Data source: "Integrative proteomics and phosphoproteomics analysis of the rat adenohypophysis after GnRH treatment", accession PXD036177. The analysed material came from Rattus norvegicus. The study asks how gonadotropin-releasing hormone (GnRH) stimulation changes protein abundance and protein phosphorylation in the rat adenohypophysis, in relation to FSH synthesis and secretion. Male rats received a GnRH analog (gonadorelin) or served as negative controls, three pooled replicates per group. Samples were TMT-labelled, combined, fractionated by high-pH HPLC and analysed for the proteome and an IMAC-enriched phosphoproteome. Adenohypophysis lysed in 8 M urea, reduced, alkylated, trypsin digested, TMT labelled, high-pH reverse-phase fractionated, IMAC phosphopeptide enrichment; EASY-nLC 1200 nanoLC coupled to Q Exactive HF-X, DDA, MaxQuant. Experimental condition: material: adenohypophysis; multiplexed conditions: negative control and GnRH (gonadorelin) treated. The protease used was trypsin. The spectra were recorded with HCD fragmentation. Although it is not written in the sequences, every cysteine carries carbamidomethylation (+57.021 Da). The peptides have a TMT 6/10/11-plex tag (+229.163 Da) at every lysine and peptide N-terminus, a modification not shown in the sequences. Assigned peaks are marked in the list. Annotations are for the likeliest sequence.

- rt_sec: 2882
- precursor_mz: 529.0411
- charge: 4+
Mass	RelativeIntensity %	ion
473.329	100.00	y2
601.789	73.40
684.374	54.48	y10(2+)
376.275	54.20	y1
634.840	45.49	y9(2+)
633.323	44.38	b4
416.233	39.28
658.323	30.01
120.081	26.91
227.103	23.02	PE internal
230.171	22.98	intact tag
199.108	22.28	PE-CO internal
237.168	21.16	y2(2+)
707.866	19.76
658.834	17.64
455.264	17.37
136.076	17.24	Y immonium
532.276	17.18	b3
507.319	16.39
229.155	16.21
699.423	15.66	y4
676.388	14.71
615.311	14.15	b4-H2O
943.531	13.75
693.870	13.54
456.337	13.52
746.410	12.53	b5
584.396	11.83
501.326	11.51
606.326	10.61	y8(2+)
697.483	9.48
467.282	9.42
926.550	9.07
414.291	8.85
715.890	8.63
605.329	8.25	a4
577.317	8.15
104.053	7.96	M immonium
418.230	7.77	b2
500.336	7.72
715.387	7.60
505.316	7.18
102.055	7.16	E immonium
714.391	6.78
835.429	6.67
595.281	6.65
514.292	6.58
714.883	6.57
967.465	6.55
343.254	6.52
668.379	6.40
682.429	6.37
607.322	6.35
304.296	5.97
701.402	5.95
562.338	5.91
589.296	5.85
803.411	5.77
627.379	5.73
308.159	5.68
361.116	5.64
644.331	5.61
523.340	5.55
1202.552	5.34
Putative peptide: GMNTLVGYDLVPEPK with a sodium ion in place of a proton (+21.982 Da); the site is not settled [0.90]
Measured neutral mass: 2112.135 Da